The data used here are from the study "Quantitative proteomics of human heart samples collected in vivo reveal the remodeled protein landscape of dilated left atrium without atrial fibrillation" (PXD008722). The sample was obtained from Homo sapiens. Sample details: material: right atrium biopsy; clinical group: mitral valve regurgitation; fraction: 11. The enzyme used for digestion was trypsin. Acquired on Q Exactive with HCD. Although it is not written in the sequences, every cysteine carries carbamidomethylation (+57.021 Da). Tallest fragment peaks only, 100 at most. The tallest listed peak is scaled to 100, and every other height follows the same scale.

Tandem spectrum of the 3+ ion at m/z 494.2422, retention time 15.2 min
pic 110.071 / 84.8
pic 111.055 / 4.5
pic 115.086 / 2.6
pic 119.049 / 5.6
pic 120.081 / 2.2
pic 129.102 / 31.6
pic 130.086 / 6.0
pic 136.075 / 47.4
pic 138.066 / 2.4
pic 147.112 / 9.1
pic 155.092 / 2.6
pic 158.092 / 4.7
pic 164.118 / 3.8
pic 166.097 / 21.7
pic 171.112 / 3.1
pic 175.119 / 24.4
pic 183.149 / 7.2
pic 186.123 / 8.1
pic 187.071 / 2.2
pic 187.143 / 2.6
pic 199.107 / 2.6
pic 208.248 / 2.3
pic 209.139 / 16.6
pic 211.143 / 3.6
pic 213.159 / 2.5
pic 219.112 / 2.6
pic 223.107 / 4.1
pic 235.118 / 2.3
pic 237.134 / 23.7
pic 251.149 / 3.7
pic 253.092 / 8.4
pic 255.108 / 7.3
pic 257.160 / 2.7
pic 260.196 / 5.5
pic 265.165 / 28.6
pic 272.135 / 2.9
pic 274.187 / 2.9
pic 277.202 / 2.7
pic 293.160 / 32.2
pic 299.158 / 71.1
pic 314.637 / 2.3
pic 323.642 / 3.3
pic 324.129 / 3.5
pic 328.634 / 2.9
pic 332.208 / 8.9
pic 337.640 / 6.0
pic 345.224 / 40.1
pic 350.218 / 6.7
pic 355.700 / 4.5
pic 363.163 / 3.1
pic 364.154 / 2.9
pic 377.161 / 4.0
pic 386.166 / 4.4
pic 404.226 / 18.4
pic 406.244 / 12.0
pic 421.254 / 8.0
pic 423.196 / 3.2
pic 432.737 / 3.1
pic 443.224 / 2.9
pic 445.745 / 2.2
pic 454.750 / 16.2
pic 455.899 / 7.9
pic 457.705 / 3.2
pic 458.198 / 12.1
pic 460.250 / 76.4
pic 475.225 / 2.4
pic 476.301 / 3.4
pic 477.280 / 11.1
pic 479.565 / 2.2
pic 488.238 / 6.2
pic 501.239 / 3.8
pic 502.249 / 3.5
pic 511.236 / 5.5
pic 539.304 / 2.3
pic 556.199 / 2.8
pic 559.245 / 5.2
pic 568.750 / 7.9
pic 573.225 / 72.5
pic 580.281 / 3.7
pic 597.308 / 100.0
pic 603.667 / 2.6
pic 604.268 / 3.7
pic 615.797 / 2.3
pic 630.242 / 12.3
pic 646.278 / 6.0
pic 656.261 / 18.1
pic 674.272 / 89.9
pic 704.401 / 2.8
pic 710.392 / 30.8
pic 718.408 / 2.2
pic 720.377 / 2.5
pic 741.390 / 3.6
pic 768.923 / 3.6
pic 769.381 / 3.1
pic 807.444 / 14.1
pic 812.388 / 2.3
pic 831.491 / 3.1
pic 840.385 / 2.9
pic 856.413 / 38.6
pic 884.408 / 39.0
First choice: DREGDTPLHDAVR
Probability: 99%
Modified residues: none | Elemental formula: C60H97N21O23 | Calculated monoisotopic mass: 1479.7066 Da | Mass error: -1.2 ppm | Explained intensity: 68% | Source protein: Ankyrin repeat domain-containing protein 1 (ANKRD1, Q15327) | Position in protein: 249-261 | Taxon: Homo sapiens | Order not shown by the fragments: E3-G4
Annotated peaks:
110.07: immonium H
158.09: y1-NH3
171.11: internal AV
175.12: y1
183.15: internal PL-CO
187.07: internal EG
199.11: internal TP
211.14: internal PL
251.15: internal LH
253.09: internal HD
255.11: b2-NH3
257.16: y2-NH3
272.14: b2
274.19: y2
299.16: y5^2
324.13: internal HDA
328.63: b6-H2O^2
337.64: b6^2
345.22: y3
355.70: y6^2
377.16: b7-H2O^2
386.17: b7^2
404.23: y7^2
423.20: internal HDAV
443.22: y4-NH3
445.75: y8-H2O^2
454.75: y8^2
455.90: y12^3
458.20: b4
460.25: y4
488.24: precursor-H2O^3
511.24: b9^2
556.20: b5-NH3
568.75: b10^2
573.23: b5
580.28: y5-NH3
597.31: y5
604.27: b11^2
646.28: a6
656.26: b6-H2O
674.27: b6
710.39: y6
807.44: y7
856.41: a8
884.41: b8